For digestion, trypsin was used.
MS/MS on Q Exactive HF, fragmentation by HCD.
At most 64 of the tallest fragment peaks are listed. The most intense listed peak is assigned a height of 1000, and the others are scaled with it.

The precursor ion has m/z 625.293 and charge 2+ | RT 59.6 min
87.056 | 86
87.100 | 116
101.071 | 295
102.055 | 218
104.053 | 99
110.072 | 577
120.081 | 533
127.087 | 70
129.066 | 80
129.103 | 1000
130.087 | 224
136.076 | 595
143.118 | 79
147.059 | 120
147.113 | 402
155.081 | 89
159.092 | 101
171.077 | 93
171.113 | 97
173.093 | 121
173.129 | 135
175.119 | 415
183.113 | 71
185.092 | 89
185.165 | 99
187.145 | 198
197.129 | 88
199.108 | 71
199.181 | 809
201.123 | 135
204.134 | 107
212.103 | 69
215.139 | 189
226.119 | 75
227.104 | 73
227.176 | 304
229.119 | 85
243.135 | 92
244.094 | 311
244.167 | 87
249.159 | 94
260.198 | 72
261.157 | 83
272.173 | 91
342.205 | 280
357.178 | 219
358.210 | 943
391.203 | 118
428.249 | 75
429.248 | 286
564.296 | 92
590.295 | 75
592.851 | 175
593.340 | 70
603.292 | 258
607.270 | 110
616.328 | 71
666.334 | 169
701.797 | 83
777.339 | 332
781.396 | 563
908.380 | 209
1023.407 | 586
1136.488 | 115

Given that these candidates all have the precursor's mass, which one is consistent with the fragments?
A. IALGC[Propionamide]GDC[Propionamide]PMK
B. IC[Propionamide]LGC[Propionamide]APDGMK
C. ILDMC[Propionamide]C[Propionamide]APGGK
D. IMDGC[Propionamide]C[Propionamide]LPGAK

ILDMC[Propionamide]C[Propionamide]APGGK, listed as C. b and y ions that find a matching peak: 2 for A, 2 for B, 12 for C and 2 for D.

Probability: 99%
Marked peaks: 104.053 -> Imm-M, 129.103 -> y1-H2O, 130.087 -> y1-NH3, 147.113 -> y1, 199.181 -> a2, 204.134 -> y2, 212.103 -> int PGG, 226.119 -> int APG, 227.176 -> b2, 261.157 -> y3, 342.205 -> b3, 358.210 -> y4, 429.248 -> y5, 603.292 -> y6, 777.339 -> y7, 908.380 -> y8, 1023.407 -> y9, 1136.488 -> y10